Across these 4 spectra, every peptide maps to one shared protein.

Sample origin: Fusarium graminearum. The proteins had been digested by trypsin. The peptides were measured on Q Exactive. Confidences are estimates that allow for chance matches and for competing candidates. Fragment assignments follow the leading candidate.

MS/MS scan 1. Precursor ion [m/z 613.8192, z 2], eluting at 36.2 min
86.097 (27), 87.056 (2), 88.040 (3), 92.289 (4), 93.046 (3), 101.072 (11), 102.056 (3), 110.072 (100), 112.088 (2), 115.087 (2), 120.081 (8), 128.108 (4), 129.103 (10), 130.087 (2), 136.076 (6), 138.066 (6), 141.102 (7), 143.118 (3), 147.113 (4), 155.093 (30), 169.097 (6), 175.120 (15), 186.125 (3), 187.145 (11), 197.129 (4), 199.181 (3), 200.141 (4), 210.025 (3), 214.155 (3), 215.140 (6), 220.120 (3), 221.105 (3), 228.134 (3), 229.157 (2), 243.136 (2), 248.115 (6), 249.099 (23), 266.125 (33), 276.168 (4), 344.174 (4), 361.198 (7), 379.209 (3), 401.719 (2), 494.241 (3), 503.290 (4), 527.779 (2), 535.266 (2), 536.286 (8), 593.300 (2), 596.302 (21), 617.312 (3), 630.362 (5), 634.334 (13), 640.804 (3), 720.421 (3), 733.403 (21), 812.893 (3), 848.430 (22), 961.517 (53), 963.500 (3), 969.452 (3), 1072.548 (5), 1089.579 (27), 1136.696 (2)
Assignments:
  175.120 y1 +R
  276.168 y2 +T
  503.290 y4 +NL
  634.334 y5 +M
  733.403 y6 +V
  848.430 y7 +D
  961.517 y8 +L
  1089.579 y9 +Q
  266.125 b2 +HQ
  379.209 b3 +L
  494.241 b4 +D
  593.300 b5 +V
  617.312 y5-17
  1072.548 y9-17
  536.286 y9-18^2+
  248.115 b2-18
  249.099 b2-17
  361.198 b3-18
  187.145 internal-LT-28
  197.129 internal-LT-18
  200.141 internal-NL-28
  215.140 internal-LT
  228.134 internal-NL
  86.097 L/I immonium
  87.056 N immonium
  88.040 D immonium
  101.072 Q immonium
  110.072 H immonium
  112.088 R-17 immonium
Possible identities:
#1 HQLDVMNLTR (prob. 99%)

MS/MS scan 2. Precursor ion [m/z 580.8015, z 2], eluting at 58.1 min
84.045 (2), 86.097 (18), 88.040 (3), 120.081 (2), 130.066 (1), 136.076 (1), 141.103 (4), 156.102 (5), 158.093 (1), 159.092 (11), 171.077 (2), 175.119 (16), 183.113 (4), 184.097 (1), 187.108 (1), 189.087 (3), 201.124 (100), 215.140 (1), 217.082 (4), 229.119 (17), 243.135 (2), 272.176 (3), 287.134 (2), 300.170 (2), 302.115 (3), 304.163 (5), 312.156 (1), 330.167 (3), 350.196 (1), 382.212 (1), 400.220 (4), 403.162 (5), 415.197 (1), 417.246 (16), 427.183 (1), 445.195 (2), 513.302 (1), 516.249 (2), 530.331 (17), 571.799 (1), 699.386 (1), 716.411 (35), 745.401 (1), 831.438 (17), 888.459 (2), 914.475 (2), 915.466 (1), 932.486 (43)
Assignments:
  175.119 y1 +R
  304.163 y2 +E
  417.246 y3 +L
  530.331 y4 +I
  716.411 y5 +W
  831.438 y6 +D
  932.486 y7 +T
  229.119 b2 +DI
  330.167 b3 +T
  445.195 b4 +D
  158.093 y1-17
  287.134 y2-17
  400.220 y3-17
  513.302 y4-17
  699.386 y5-17
  350.196 y5-17^2+
  914.475 y7-18
  915.466 y7-17
  312.156 b3-18
  427.183 b4-18
  88.040 a1
  201.124 a2
  571.799 prec-18^2+
  189.087 internal-TD-28
  215.140 internal-IT
  217.082 internal-TD
  243.135 internal-LE
  272.176 internal-WI-28
  300.170 internal-WI
  302.115 internal-DW
  403.162 internal-TDW
  415.197 internal-DWI
  516.249 internal-ITDW
  84.045 E-18 immonium
  86.097 L/I immonium
  159.092 W immonium
Possible identities:
#1 DITDWILER (prob. 99%)

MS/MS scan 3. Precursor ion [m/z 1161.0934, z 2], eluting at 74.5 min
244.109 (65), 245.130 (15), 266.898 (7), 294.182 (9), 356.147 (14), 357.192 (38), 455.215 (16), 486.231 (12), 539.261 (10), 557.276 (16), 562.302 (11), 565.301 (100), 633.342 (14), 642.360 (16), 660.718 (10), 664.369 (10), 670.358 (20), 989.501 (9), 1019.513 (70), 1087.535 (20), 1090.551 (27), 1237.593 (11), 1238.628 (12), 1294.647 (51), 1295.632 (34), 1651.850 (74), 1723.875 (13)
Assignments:
  294.182 y2 +FK
  565.301 y5 +PSS
  664.369 y6 +V
  1019.513 y9 +PEE
  1090.551 y10 +A
  1237.593 y11 +F
  1294.647 y12 +G
  1651.850 y15 +PFI
  244.109 b2 +GW
  357.192 b3 +I
  670.358 b6 +LEA
  642.360 a6
  245.130 internal-PF
  356.147 internal-PEE
  455.215 internal-PEEV
  562.302 internal-PFIGF
  633.342 internal-PFIGFA
Possible identities:
#1 GWILEAPFIGFAPEEVPSSFK (prob. 99%)

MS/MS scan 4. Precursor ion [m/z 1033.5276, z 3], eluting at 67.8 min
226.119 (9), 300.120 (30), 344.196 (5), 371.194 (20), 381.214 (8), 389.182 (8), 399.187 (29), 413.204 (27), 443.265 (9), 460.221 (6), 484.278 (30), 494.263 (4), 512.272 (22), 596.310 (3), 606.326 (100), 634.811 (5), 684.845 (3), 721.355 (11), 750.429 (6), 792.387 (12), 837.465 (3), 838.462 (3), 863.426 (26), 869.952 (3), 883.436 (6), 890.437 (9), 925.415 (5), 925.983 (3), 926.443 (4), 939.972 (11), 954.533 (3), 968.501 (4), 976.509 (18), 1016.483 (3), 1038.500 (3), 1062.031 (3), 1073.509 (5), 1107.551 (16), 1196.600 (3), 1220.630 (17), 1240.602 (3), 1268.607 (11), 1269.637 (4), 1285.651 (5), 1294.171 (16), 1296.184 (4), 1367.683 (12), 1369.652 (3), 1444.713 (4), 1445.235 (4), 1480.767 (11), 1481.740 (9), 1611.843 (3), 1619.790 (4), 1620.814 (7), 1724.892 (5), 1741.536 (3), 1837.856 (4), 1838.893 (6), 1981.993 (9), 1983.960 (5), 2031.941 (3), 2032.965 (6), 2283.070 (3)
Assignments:
  381.214 y3 +YAK
  606.326 y5 +PQ
  721.355 y6 +D
  792.387 y7 +A
  863.426 y8 +A
  976.509 y9 +L
  1107.551 y10 +M
  1220.630 y11 +L
  1619.790 y16
  1837.856 y18 +SM
  2031.941 y20 +GH
  1016.483 y20^2+
  1294.171 y25^2+
  1444.713 y28^2+ +SDV
  413.204 b4
  512.272 b5 +V
  954.533 b9
  890.437 b18^2+
  939.972 b19^2+ +V
  1062.031 b21^2+ +LM
  1285.651 y25-17^2+
  494.263 b5-18
  837.465 b8-18
  484.278 a5
  226.119 internal-PQ
  300.120 internal-PSD
  344.196 internal-PVF
  371.194 internal-LAAD
  389.182 internal-PQY
  399.187 internal-PSDV
  443.265 internal-VPVF
  460.221 internal-PQYA
Possible identities:
#1 LPSDVPVFVLGHSMGGGEVLMLAADPQYAK (prob. 99%)

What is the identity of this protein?
Serine aminopeptidase S33 domain-containing protein (FUG_LOCUS512000, A0A4E9EKP0, Gibberella zeae).

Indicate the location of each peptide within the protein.
LPSDVPVFVLGHSMGGGEVLMLAADPQYAK (150-179), GWILEAPFIGFAPEEVPSSFK (186-206), HQLDVMNLTR (224-233), DITDWILER (332-340).

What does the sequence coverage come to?
A total of 70 of 351 residues (20%).